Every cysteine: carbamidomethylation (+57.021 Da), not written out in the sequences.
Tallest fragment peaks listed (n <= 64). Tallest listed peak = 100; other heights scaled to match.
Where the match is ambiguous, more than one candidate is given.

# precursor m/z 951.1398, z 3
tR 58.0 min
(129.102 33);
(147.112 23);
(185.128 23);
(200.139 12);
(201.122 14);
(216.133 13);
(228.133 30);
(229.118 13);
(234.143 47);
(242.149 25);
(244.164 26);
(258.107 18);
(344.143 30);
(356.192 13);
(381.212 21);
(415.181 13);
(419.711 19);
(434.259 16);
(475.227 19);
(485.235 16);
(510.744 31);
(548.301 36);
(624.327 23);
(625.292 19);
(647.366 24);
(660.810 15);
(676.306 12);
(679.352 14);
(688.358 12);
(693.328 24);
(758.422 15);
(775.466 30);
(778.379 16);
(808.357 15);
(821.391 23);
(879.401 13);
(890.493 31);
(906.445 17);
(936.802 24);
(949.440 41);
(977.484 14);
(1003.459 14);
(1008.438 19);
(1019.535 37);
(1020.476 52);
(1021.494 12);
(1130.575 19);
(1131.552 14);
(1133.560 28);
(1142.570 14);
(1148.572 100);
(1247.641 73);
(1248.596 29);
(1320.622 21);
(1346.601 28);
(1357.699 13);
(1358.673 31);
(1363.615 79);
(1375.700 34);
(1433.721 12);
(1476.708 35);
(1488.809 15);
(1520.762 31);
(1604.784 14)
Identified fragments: y1-H2O+ at 129.10 | y1+ at 147.11 | int(AL) at 185.13 | a2+ at 200.14 | int(SL) at 201.12 | y2-H2O+ at 216.13 | b2+ at 228.13 | int(LD) at 229.12 | y2+ at 234.14 | int(LQ) at 242.15 | int(QE) at 258.11 | int(LDD) at 344.14 | b3+ at 356.19 | int(ALDD) at 415.18 | y4+ at 434.26 | b8++ at 475.23 | b4+ at 485.24 | b9++ at 510.74 | y5+ at 548.30 | y11++ at 624.33 | y6+ at 647.37 | b6-NH3+ at 676.31 | y12-H2O++ at 679.35 | y12++ at 688.36 | b6+ at 693.33 | y7+ at 775.47 | b7+ at 821.39 | y8+ at 890.49 | b8+ at 949.44 | b9-NH3+ at 1003.46 | y9+ at 1019.54 | b9+ at 1020.48 | y10-H2O+ at 1130.58 | y10-NH3+ at 1131.55 | b10+ at 1133.56 | y10+ at 1148.57 | y11+ at 1247.64 | b11+ at 1248.60 | b12-NH3+ at 1346.60 | y12-H2O+ at 1357.70 | y12-NH3+ at 1358.67 | b12+ at 1363.62 | y12+ at 1375.70 | b13+ at 1476.71 | y13+ at 1488.81 | b14+ at 1604.78
Putative peptide: (+43.01)-ALQEAHQQALDDLQVEEDKVNSLSK - 99%
Monoisotopic mass: 2850.3995 Da | Explained intensity: 80% | Bond coverage: 21 of 24 | Order not shown by the fragments: A1-L2, A5-H6, S22-L23

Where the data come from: Species sampled: Homo sapiens. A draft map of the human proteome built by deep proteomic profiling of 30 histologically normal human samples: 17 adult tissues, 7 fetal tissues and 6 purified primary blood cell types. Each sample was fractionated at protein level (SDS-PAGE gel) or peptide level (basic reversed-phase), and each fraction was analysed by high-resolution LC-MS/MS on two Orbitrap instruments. The sample: clinical group: histologically normal; time: fetal; material: heart; extract: basic reversed-phase peptide fractionation; method: basic reversed-phase fractionation, LTQ Orbitrap Elite; fraction: 28. Digestion was done with trypsin. Fragmentation method: HCD.